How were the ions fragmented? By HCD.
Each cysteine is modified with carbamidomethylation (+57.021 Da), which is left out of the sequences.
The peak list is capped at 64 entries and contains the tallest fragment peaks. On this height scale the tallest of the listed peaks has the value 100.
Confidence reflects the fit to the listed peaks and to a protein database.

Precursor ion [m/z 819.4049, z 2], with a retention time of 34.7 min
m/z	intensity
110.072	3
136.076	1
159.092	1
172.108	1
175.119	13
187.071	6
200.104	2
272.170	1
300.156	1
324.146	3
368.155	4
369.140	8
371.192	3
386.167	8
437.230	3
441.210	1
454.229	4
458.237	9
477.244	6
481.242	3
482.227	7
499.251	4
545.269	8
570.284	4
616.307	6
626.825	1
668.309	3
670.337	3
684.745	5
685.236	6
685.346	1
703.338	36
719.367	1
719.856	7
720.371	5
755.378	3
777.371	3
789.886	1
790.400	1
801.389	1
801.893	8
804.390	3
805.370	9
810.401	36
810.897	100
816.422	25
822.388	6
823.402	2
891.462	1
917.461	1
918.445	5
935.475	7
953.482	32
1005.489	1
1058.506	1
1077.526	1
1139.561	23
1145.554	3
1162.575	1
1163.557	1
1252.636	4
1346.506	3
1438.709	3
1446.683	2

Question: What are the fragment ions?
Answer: 175.119 y1 +R; 458.237 y4 +PAD; 545.269 y5 +S; 616.307 y6 +A; 703.338 y7 +S; 816.422 y8 +I; 953.482 y9 +H; 477.244 y9(2+); 1139.561 y10 +W; 570.284 y10(2+); 1252.636 y11 +I; 626.825 y11(2+); 1438.709 y13 +GE; 719.856 y13(2+); 755.378 y14(2+) +A; 200.104 b2 +QA; 386.167 b4 +GE; 499.251 b5 +I; 822.388 b7 +WH; 935.475 b8 +I; 441.210 y4-NH3; 368.155 b4-H2O; 369.140 b4-NH3; 481.242 b5-H2O; 482.227 b5-NH3; 668.309 b6-NH3; 805.370 b7-NH3; 917.461 b8-H2O; 918.445 b8-NH3; 1005.489 b9-NH3; 1162.575 b11-H2O; 1163.557 b11-NH3; 172.108 a2; 810.401 p-H2O(2+); 810.897 p-NH3(2+); 187.071 int GE; 300.156 int GEI; 324.146 int WH; 371.192 int AGEI; 437.230 int IWH; 110.072 H immonium; 159.092 W immonium

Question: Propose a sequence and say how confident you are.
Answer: QAGEIWHISASPADR - confident, 99%

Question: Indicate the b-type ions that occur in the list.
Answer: b2, b4, b5, b7 and b8.

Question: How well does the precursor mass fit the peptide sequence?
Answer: We calculate m/z 819.4052, so the error is -0.3 ppm.

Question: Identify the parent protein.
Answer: EARP and GARP complex-interacting protein 1 (EIPR1, Q53HC9), residues 63 to 77.